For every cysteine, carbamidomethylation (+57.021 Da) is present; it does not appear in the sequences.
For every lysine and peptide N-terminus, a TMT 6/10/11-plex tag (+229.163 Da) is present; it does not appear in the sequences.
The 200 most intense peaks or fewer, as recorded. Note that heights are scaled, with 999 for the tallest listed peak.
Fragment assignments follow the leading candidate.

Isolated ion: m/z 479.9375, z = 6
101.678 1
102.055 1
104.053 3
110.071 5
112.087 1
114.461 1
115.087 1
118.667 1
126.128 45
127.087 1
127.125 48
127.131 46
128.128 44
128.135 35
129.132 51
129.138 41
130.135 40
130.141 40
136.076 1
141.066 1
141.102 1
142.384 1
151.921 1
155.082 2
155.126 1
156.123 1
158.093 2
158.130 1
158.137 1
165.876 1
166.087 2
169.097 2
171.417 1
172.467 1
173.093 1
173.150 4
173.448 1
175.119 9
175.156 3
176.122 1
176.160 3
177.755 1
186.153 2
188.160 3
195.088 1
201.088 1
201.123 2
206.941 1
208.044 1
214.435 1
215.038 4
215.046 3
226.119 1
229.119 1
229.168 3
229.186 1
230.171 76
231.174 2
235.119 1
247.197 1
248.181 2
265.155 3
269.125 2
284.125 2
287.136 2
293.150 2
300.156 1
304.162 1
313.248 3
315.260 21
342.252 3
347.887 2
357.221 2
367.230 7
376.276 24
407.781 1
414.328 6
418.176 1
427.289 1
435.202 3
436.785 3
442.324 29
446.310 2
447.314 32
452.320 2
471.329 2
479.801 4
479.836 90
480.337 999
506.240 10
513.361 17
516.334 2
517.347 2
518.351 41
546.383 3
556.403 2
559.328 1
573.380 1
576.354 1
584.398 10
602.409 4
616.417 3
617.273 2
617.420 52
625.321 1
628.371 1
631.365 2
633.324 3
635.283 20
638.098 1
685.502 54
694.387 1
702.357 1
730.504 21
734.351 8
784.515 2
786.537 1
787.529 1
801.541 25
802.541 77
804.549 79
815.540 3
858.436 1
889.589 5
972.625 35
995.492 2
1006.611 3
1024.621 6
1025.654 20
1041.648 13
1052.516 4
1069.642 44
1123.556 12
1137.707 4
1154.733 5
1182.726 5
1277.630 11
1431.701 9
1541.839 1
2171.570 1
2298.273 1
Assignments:
110.071 imm. H
126.128 tag reporter
127.125 tag reporter
127.131 tag reporter
128.128 tag reporter
128.135 tag reporter
129.132 tag reporter
129.138 tag reporter
130.135 tag reporter
130.141 tag reporter
230.171 tag ion
231.174 tag ion iso1
376.276 y1
447.314 y2
546.383 y3
633.324 b4
858.436 b6
995.492 b7
1052.516 b8
1123.556 b9
1277.630 b11
1431.701 b13
First choice: ATCAPQHGAPGPGPADASKVVAK
Assignment confidence: fairly high
Molecular formula: C117[13C]12H211N32[15N]3O36S
Calculated mass: 2873.5790 Da
Mass error: +0.8 ppm
Cleavages seen: 10 of 22
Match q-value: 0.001
Species: Homo sapiens
Residues the ladder does not order: A1-A4, P5-Q6, P10-G11, P12-G13, P14-V20

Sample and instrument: The biological source of the sample is Homo sapiens. The proteins underwent trypsin digestion. MS used: Q Exactive HF-X. The software merged each recognised isotope cluster into one peak at charge 1.